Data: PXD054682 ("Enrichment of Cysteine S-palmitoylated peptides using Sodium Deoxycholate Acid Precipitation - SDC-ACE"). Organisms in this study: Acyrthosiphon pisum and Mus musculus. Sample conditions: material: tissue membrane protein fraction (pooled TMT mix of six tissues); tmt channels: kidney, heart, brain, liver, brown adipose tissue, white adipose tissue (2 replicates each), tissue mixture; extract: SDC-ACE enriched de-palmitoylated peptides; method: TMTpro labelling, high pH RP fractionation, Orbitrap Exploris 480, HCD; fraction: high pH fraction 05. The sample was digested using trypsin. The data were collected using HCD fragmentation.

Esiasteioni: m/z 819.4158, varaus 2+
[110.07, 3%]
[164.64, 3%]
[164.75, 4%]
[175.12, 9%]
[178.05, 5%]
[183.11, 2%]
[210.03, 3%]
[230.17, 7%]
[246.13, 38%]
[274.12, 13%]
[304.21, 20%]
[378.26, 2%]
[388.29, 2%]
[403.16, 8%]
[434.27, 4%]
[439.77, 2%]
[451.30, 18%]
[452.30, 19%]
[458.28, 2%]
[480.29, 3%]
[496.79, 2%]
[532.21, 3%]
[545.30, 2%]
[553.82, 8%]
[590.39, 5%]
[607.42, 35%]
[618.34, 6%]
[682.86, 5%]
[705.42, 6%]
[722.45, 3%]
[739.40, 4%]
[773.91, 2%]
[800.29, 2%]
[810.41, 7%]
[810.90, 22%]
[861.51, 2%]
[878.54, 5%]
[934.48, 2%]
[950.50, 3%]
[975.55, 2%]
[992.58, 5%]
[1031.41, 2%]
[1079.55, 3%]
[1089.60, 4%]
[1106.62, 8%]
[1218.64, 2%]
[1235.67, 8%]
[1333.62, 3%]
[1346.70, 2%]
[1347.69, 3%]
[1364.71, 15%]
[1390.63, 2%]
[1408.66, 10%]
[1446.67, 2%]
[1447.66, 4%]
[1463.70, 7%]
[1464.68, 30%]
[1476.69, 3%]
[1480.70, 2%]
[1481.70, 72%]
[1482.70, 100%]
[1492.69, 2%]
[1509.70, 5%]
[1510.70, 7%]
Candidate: C[+57.0215]LEENNGVDK[+304.2071]R
How sure: low, 50%
Competing matches: C[+57.0215]IEENNGVDK[+304.2071]R - low, 50%
The I/L forms fit the peaks equally well.
Precursor neutral mass: 1636.817 Da
Peak labels, taking the likeliest candidate:
175.12 y1
607.42 y2
722.45 y3
878.54 y5
439.77 y5(2+)
992.58 y6
496.79 y6(2+)
1106.62 y7
553.82 y7(2+)
1235.67 y8
618.34 y8(2+)
1364.71 y9
682.86 y9(2+)
739.40 y10(2+)
274.12 b2
403.16 b3
532.21 b4
1031.41 b9
590.39 y2-NH3
705.42 y3-NH3
861.51 y5-NH3
975.55 y6-NH3
1089.60 y7-NH3
545.30 y7-NH3(2+)
1218.64 y8-NH3
1346.70 y9-H2O
1347.69 y9-NH3
800.29 b7-NH3
246.13 a2
810.41 precursor-H2O(2+)
810.90 precursor-NH3(2+)